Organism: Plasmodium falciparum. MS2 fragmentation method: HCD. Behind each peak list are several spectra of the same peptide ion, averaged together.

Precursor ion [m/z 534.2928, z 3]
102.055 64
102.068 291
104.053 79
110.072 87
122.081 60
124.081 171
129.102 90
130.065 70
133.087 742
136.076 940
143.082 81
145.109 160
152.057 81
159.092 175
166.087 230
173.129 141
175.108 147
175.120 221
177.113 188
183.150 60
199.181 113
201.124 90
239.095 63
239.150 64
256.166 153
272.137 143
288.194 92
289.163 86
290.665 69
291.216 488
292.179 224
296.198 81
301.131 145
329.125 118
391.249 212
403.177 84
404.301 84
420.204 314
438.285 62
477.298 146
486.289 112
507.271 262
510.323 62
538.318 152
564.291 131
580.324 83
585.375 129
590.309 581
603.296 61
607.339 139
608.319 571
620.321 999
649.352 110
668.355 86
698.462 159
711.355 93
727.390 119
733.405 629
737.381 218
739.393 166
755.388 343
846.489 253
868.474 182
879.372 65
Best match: [iTRAQ4plex]-FTNTFLLSLMNR (very high)
Mods: an iTRAQ 4-plex tag on the N-terminus; Intensity explained: 46%; Bond coverage: 9 of 11; Taxon: Plasmodium falciparum
Explained peaks:
m/z 104.053: imm(M)
m/z 145.109: tag ion
m/z 173.129: internal LS-CO
m/z 175.120: y1
m/z 201.124: internal LS
m/z 272.137: y2-NH3
m/z 289.163: y2
m/z 292.179: b1
m/z 403.177: y3-NH3
m/z 420.204: y3
m/z 507.271: b3
m/z 580.324: a4
m/z 590.309: b4-H2O
m/z 603.296: y5-NH3
m/z 608.319: b4
m/z 620.321: y5
m/z 727.390: a5
m/z 733.405: y6
m/z 737.381: b5-H2O
m/z 755.388: b5
m/z 846.489: y7
m/z 868.474: b6